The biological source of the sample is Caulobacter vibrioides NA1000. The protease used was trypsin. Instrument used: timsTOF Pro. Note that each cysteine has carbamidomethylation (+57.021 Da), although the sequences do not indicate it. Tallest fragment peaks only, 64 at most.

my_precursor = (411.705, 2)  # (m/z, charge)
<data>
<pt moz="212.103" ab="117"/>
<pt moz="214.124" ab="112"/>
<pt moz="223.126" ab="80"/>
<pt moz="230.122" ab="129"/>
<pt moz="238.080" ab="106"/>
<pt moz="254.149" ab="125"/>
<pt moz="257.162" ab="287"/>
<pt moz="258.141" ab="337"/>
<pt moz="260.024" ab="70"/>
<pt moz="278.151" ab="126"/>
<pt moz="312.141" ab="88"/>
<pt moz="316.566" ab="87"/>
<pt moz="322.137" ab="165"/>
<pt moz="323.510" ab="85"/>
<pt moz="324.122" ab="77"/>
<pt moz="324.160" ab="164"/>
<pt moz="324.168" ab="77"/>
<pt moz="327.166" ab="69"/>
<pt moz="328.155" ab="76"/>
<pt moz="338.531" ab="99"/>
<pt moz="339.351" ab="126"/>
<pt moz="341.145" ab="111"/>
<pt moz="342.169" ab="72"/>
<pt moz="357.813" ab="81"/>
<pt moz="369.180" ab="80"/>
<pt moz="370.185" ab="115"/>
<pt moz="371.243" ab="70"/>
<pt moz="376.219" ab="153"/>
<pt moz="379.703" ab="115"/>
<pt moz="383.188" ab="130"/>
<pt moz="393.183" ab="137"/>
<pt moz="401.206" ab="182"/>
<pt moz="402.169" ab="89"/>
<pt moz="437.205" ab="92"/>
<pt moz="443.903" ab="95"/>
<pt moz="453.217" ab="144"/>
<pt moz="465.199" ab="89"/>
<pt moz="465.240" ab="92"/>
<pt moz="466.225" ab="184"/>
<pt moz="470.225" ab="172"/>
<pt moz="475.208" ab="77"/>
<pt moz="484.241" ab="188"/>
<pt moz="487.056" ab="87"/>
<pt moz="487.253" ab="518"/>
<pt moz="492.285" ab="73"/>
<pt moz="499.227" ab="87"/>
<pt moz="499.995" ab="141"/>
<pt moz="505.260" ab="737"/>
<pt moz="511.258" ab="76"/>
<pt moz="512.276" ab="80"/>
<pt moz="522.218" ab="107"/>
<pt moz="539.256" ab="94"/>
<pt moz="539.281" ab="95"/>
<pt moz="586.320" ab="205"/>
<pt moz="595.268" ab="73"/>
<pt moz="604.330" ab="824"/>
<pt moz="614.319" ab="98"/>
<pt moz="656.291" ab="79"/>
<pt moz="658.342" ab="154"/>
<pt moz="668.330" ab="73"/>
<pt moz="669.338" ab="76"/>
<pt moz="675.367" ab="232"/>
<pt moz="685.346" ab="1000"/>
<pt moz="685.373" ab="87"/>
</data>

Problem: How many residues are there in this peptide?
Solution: Length: 7 residues.

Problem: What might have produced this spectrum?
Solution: M(+15.99)AVETQK (prob. 0.99)

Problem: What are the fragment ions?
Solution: {"b3-CH4SO": 254.149, "y2-H2O": 257.162, "y2-NH3": 258.141, "y3": 376.219, "parent-CH4SO^2+": 379.703, "internal AVET": 401.206, "b5-CH4SO": 484.241, "y4-H2O": 487.253, "y4": 505.260, "y5-H2O": 586.320, "y5": 604.330, "y6-NH3": 658.342, "y6": 675.367}